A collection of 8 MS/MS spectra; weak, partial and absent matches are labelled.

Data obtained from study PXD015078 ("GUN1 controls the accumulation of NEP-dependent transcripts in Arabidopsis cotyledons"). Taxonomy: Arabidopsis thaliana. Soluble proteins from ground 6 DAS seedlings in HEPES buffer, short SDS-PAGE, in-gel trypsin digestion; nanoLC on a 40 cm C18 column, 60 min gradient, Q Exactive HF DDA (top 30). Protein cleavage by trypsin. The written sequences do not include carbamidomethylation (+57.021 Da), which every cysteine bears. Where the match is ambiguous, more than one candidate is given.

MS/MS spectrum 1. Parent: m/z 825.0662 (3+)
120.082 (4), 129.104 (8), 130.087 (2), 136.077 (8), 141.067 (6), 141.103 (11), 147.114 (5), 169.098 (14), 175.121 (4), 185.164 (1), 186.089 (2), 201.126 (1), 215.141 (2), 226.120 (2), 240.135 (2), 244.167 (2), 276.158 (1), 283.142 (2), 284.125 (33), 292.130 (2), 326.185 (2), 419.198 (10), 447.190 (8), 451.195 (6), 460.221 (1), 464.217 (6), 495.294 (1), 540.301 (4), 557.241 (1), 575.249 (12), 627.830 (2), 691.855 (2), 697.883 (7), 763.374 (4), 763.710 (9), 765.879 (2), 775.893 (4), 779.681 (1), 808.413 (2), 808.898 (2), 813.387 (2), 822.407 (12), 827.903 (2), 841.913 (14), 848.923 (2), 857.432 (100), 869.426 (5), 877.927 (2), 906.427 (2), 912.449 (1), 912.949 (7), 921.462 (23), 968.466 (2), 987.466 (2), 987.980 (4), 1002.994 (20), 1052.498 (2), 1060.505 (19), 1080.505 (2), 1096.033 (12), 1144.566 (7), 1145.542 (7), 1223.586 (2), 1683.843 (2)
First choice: none found

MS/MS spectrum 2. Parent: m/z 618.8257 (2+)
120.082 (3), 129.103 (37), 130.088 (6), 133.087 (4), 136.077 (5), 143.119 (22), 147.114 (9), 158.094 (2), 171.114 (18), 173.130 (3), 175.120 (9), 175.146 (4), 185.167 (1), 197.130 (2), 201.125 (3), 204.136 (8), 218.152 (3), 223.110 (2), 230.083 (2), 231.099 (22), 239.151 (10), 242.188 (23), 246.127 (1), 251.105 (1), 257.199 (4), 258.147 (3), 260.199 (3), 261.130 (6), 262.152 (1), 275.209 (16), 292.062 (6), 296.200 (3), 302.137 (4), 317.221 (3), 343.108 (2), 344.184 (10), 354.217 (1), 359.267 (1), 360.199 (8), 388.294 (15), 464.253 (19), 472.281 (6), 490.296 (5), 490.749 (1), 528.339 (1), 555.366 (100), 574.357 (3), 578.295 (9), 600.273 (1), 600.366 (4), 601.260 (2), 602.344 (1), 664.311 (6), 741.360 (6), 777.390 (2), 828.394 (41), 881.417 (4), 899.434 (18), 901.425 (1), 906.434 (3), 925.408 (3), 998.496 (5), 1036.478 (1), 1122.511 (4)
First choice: none found

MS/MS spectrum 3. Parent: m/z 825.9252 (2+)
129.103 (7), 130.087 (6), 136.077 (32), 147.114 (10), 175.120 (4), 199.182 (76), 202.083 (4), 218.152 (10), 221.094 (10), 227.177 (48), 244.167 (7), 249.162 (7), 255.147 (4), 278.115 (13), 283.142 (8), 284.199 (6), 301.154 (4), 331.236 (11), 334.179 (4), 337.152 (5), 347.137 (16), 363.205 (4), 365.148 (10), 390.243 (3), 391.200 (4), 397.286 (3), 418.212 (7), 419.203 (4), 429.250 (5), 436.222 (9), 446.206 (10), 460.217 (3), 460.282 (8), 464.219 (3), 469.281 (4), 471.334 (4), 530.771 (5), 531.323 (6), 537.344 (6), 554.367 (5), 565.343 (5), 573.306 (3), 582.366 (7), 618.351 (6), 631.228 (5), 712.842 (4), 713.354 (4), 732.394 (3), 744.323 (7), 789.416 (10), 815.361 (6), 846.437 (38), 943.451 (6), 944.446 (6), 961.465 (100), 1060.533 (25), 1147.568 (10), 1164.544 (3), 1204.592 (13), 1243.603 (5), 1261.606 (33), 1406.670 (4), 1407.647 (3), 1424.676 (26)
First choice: no confident match

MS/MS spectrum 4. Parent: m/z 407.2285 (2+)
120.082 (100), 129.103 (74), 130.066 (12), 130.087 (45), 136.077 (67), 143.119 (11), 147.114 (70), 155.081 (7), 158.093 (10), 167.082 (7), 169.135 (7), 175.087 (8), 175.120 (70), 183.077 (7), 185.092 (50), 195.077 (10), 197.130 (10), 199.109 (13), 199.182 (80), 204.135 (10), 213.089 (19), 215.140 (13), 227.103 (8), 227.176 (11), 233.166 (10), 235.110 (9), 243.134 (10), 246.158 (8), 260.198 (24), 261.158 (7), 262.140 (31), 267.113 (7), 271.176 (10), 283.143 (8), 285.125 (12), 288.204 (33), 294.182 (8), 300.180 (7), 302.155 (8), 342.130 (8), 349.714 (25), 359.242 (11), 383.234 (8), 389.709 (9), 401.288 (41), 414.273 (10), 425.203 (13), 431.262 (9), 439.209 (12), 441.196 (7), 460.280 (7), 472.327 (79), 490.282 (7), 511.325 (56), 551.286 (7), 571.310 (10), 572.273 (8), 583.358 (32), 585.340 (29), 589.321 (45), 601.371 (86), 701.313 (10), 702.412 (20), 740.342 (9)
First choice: DPEAIIR, probability 45%; or DPEALLR, probability 45%
The I/L forms fit the peaks equally well.
Ion assignments (best match):
120.082 100 unassigned
129.103 74 unassigned
130.066 12 unassigned
130.087 45 unassigned
136.077 67 unassigned
143.119 11 unassigned
147.114 70 unassigned
155.081 7 unassigned
158.093 10 y1-NH3
167.082 7 unassigned
169.135 7 unassigned
175.087 8 unassigned
175.120 70 y1
183.077 7 unassigned
185.092 50 a2
195.077 10 b2-H2O
197.130 10 unassigned
199.109 13 unassigned
199.182 80 unassigned
204.135 10 unassigned
213.089 19 b2
215.140 13 unassigned
227.103 8 unassigned
227.176 11 unassigned
233.166 10 unassigned
235.110 9 unassigned
243.134 10 unassigned
246.158 8 unassigned
260.198 24 unassigned
261.158 7 unassigned
262.140 31 unassigned
267.113 7 unassigned
271.176 10 y2-NH3
283.143 8 unassigned
285.125 12 unassigned
288.204 33 y2
294.182 8 unassigned
300.180 7 unassigned
302.155 8 unassigned
342.130 8 b3
349.714 25 y6++
359.242 11 unassigned
383.234 8 unassigned
389.709 9 unassigned
401.288 41 y3
414.273 10 unassigned
425.203 13 unassigned
431.262 9 unassigned
439.209 12 unassigned
441.196 7 unassigned
460.280 7 unassigned
472.327 79 y4
490.282 7 unassigned
511.325 56 unassigned
551.286 7 unassigned
571.310 10 unassigned
572.273 8 unassigned
583.358 32 y5-H2O
585.340 29 unassigned
589.321 45 unassigned
601.371 86 y5
701.313 10 unassigned
702.412 20 unassigned
740.342 9 unassigned

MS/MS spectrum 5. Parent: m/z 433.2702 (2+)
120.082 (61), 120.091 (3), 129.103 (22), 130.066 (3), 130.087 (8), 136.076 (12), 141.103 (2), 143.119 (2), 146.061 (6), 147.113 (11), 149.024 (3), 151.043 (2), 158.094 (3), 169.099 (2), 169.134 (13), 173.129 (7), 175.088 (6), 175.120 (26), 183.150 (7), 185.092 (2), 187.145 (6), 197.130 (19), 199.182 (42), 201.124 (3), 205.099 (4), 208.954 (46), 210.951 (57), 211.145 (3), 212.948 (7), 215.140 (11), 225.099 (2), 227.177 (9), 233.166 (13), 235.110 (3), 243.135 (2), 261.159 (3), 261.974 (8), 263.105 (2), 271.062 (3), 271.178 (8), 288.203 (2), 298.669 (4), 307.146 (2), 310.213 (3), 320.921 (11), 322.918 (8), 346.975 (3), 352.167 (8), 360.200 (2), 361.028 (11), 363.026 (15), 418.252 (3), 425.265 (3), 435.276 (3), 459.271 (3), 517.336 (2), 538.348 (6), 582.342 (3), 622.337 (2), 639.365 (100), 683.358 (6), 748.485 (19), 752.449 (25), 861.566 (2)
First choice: IIGFFLR, probability 95%
Ion assignments:
120.082 61 imm. F
120.091 3 unassigned
129.103 22 unassigned
130.066 3 unassigned
130.087 8 unassigned
136.076 12 unassigned
141.103 2 unassigned
143.119 2 unassigned
146.061 6 unassigned
147.113 11 unassigned
149.024 3 unassigned
151.043 2 unassigned
158.094 3 y1-NH3
169.099 2 unassigned
169.134 13 unassigned
173.129 7 unassigned
175.088 6 unassigned
175.120 26 y1
183.150 7 unassigned
185.092 2 unassigned
187.145 6 unassigned
197.130 19 unassigned
199.182 42 a2
201.124 3 unassigned
205.099 4 internal GF
208.954 46 unassigned
210.951 57 unassigned
211.145 3 unassigned
212.948 7 unassigned
215.140 11 unassigned
225.099 2 unassigned
227.177 9 b2
233.166 13 internal FL-CO
235.110 3 unassigned
243.135 2 unassigned
261.159 3 internal FL
261.974 8 unassigned
263.105 2 unassigned
271.062 3 unassigned
271.178 8 y2-NH3
288.203 2 y2
298.669 4 unassigned
307.146 2 unassigned
310.213 3 unassigned
320.921 11 unassigned
322.918 8 unassigned
346.975 3 unassigned
352.167 8 internal GFF
360.200 2 unassigned
361.028 11 unassigned
363.026 15 unassigned
418.252 3 y3-NH3
425.265 3 unassigned
435.276 3 y3
459.271 3 unassigned
517.336 2 unassigned
538.348 6 unassigned
582.342 3 y4
622.337 2 y5-NH3
639.365 100 y5
683.358 6 unassigned
748.485 19 unassigned
752.449 25 y6
861.566 2 unassigned

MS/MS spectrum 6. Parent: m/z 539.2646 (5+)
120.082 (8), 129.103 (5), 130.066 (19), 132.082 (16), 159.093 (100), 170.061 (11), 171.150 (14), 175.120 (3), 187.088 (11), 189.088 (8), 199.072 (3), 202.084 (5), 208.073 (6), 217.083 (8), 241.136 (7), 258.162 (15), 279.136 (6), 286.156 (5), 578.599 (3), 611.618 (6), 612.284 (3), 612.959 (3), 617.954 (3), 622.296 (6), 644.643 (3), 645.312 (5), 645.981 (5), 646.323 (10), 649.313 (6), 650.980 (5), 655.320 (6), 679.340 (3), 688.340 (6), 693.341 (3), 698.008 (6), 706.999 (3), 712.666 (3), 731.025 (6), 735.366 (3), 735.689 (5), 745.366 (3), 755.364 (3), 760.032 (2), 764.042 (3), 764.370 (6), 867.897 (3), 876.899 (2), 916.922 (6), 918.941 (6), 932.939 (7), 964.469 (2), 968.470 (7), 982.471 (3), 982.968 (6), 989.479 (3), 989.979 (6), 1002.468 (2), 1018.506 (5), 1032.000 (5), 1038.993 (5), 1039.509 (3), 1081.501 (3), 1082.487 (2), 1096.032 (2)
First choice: unassigned

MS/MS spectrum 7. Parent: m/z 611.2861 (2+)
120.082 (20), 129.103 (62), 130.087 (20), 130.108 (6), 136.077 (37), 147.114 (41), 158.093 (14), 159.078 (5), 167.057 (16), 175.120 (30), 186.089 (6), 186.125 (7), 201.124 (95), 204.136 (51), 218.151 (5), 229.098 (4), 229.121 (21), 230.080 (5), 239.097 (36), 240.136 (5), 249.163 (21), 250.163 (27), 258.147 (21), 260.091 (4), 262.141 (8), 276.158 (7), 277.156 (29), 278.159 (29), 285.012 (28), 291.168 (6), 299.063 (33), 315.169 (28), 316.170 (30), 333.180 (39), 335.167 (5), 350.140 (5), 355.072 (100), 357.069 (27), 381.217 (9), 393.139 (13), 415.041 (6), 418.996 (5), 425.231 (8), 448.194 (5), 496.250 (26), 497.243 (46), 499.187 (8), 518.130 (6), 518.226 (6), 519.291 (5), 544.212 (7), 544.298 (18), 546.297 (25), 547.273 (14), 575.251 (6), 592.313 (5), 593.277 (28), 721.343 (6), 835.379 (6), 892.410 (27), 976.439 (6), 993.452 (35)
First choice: DITGNSDDKEK, probability 95%
Ion assignments:
120.082 20 unassigned
129.103 62 y1-H2O
130.087 20 y1-NH3
130.108 6 y1-H2O M+1
136.077 37 unassigned
147.114 41 y1
158.093 14 unassigned
159.078 5 unassigned
167.057 16 unassigned
175.120 30 unassigned
186.089 6 unassigned
186.125 7 unassigned
201.124 95 a2
204.136 51 unassigned
218.151 5 unassigned
229.098 4 unassigned
229.121 21 b2
230.080 5 unassigned
239.097 36 unassigned
240.136 5 unassigned
249.163 21 unassigned
250.163 27 unassigned
258.147 21 y2-H2O
260.091 4 unassigned
262.141 8 unassigned
276.158 7 y2
277.156 29 unassigned
278.159 29 unassigned
285.012 28 unassigned
291.168 6 unassigned
299.063 33 unassigned
315.169 28 unassigned
316.170 30 unassigned
333.180 39 unassigned
335.167 5 unassigned
350.140 5 unassigned
355.072 100 unassigned
357.069 27 unassigned
381.217 9 unassigned
393.139 13 unassigned
415.041 6 unassigned
418.996 5 unassigned
425.231 8 unassigned
448.194 5 unassigned
496.250 26 unassigned
497.243 46 unassigned
499.187 8 unassigned
518.130 6 unassigned
518.226 6 unassigned
519.291 5 unassigned
544.212 7 unassigned
544.298 18 unassigned
546.297 25 unassigned
547.273 14 unassigned
575.251 6 unassigned
592.313 5 unassigned
593.277 28 unassigned
721.343 6 y6
835.379 6 y7
892.410 27 y8
976.439 6 y9-NH3
993.452 35 y9

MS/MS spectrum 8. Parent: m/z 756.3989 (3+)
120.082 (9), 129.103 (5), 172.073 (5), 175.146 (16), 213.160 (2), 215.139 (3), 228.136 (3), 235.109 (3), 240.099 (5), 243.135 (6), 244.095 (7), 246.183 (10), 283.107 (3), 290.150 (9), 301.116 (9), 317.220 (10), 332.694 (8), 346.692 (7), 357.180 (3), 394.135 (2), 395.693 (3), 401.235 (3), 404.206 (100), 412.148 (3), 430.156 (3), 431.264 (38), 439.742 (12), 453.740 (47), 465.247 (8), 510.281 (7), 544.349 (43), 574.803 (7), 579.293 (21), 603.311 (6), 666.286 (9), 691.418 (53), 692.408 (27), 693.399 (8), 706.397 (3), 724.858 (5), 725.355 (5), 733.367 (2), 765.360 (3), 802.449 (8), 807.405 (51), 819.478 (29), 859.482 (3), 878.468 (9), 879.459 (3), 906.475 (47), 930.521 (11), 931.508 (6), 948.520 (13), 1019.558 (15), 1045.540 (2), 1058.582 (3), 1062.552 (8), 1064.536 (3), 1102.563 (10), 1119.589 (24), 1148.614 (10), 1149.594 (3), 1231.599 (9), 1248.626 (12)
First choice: unassigned